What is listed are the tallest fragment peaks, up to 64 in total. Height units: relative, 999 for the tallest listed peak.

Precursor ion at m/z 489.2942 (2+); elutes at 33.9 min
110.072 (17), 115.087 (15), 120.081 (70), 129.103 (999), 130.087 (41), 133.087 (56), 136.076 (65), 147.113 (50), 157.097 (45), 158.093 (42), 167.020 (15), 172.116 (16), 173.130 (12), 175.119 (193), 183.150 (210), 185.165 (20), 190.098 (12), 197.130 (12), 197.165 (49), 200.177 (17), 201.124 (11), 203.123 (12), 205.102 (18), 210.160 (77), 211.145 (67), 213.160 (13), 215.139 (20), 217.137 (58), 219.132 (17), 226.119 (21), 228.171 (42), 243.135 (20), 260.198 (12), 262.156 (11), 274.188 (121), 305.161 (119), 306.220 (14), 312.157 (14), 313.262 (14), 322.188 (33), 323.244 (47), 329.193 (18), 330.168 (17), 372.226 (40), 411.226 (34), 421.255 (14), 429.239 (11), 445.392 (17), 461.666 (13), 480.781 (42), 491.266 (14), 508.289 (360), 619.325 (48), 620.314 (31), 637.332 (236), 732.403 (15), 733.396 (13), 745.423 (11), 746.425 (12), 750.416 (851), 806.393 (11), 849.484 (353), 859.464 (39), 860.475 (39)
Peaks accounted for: y1 +R 175.12, y2 +F 322.19, y3 +V 421.26, y4 +S 508.29, y5 +E 637.33, y6 +L 750.42, y7 +V 849.48, b2 +KV 228.17, y1-NH3 158.09, y2-NH3 305.16, y4-NH3 491.27, y5-H2O 619.33, y6-H2O 732.40, y6-NH3 733.40, b2-H2O 210.16, b2-NH3 211.15, b3-H2O 323.24, a2 200.18, a3 313.26, p-NH3++ 480.78, int VL-CO 185.17, int VL 213.16, int LE-CO 215.14, int LE 243.14, int LES-H2O 312.16, int LES 330.17, imm(F) 120.08
Peptide matches:
* KVLESVFR | 99%
Modifications: none | Elemental formula: C45H76N12O12 | Calculated monoisotopic mass: 976.5706 Da | Explained intensity: 56% | Cleavages seen: 7 of 7 | From protein: Polycomb group RING finger protein 6 (PCGF6, Q9BYE7) | Residues: 239-246 | Organism: Homo sapiens | Observed mass: 976.574 Da | Order not fixed by the main ion series: none

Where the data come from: The sample is from Homo sapiens. Enzyme used for proteolysis: trypsin. Fragmentation method: HCD.